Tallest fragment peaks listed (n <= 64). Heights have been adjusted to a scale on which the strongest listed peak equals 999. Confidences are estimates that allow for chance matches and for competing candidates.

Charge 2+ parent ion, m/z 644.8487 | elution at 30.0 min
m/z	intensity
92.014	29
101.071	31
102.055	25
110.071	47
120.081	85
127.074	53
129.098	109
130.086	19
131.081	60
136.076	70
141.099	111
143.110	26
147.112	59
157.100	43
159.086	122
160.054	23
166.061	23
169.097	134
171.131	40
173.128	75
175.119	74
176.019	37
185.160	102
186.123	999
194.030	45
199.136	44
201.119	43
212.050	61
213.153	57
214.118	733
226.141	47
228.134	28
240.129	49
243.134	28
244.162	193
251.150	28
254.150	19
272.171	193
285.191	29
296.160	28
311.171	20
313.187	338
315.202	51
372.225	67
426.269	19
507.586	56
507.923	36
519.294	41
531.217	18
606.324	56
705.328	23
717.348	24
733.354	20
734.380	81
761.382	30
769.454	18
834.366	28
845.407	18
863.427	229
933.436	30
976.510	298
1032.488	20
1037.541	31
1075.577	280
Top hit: NVVIEQSFGAPK (0.70); alternatively NVVLEQSFGAPK (0.30)
Peaks accounted for (first sequence):
186.123 → a(2)
214.118 → b(2)
313.187 → b(3)
976.510 → y(9)
1075.577 → y(10)
863.427 → y(8)
244.162 → y(2)
169.097 → internal AP
120.081 → immonium F
734.380 → y(7)
372.225 → y(4)
147.112 → y(1)
606.324 → y(6)
315.202 → y(3)
519.294 → y(5)
101.071 → immonium Q
285.191 → a(3)
296.160 → b(3)-NH3
243.134 → internal IE
102.055 → immonium E
717.348 → y(7)-NH3
426.269 → b(4)
130.086 → y(1)-NH3
845.407 → y(8)-H2O

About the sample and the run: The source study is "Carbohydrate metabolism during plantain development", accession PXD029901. The sample analysed here came from Musa AAB Group. Sample conditions: material: fruit pulp; extract: phenol extraction, ammonium acetate precipitation, tryptic digest. The protease here was trypsin. The mass spectrometer used for acquisition was Q Exactive.